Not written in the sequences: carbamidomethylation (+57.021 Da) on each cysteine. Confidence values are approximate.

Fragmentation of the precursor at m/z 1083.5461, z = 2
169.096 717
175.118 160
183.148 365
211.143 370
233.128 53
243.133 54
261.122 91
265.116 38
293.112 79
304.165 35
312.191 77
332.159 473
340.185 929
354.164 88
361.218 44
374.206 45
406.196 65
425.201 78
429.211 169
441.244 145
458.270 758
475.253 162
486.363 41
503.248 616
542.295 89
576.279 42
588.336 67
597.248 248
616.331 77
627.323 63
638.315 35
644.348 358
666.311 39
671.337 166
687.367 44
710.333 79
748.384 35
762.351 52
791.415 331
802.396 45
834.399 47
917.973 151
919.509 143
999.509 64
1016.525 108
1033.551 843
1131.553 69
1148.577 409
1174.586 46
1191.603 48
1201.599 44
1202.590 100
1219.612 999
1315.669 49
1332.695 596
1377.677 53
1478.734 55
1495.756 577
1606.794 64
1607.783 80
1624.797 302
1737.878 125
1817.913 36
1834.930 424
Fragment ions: 175.118 (y1 +R), 361.218 (y3 +SV), 458.270 (y4 +P), 644.348 (y5 +W), 791.415 (y6 +F), 919.509 (y7 +K), 1033.551 (y8 +N), 1148.577 (y9 +D), 1219.612 (y10 +A), 1332.695 (y11 +I), 1495.756 (y12 +Y), 748.384 (y12(2+)), 1624.797 (y13 +E), 1737.878 (y14 +L), 1834.930 (y15 +P), 917.973 (y15(2+)), 999.509 (y16(2+) +Y), 169.096 (b2 +[Delta:H(2)C(2)]-AA), 332.159 (b3 +Y), 429.211 (b4 +P), 542.295 (b5 +L), 671.337 (b6 +E), 834.399 (b7 +Y), 441.244 (y4-17), 627.323 (y5-17), 1016.525 (y8-17), 1131.553 (y9-17), 1201.599 (y10-18), 1202.590 (y10-17), 1315.669 (y11-17), 1478.734 (y12-17), 1606.794 (y13-18), 1607.783 (y13-17), 1817.913 (y15-17), 304.165 (a3), 183.148 (internal-PL-28), 211.143 (internal-PL), 233.128 (internal-YP-28), 243.133 (internal-LE), 261.122 (internal-YP), 265.116 (internal-EY-28), 293.112 (internal-EY), 340.185 (internal-PLE), 374.206 (internal-YPL), 406.196 (internal-LEY), 503.248 (internal-YPLE), 616.331 (internal-PLEYI), 687.367 (internal-PLEYIA)
Peptide matches: {"[Delta:H(2)C(2)]-AAYPLEYIADNKFWPSVR": "90%"}
Mods: an acetaldehyde adduct on the N-terminus
Calculated mass: 2165.0946 Da
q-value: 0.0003
Protein: Glycine dehydrogenase (decarboxylating) (gcvP, A5FMT0)
Protein positions: 908-925

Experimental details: The sample was obtained from Flavobacterium johnsoniae UW101. Protease used: trypsin. MS/MS acquired on Orbitrap Fusion Lumos.